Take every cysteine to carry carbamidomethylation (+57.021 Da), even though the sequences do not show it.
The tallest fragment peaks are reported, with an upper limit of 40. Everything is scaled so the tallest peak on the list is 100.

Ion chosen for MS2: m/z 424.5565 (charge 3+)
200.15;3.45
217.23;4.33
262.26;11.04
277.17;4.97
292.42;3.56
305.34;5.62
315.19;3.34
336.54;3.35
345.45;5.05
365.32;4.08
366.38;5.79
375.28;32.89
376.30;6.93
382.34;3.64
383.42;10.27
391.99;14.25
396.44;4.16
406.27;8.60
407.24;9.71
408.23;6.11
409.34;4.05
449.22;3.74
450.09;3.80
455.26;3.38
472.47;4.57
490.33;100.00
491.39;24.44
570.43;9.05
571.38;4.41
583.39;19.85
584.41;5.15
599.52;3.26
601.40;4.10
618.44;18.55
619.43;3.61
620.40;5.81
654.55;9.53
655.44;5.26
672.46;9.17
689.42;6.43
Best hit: FHGIQAQDLSR
How sure: confident
Other contenders: n/a
Modified residues: none; Theoretical neutral mass: 1270.6418 Da; Precursor mass error: +4.6 ppm; Explained intensity: 71%; Backbone bonds with an ion: 6 of 10; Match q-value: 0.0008; From protein: Exonuclease domain-containing protein (A0A8R1WJG4); Location: 56-66; Organism: Bombyx mori; Measured neutral mass: 1270.648 Da; Stretches of unproven order: F1-I4, S10-R11
What each peak is:
y2	262.26
b5²⁺	292.42
y6²⁺	345.45
y3	375.28
y3 13C	376.30
b7²⁺	391.99
b4	455.26
y4	490.33
y4 13C	491.39
b5	583.39
b5 13C	584.41
y5-NH3	601.40
y5	618.44
y5 13C	619.43
b6	654.55
b6 13C	655.44
y6-NH3	672.46
y6	689.42

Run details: The sample was taken from Bombyx mori. Recorded for this sample: strain: BmN4; material: cell lysate; extract: anti-Ago3 immunoprecipitate. The peptides come from proteins digested with trypsin. Fragmentation: CID; instrument: LTQ Orbitrap Velos. The fragment scans are low resolution (about ±0.5 m/z).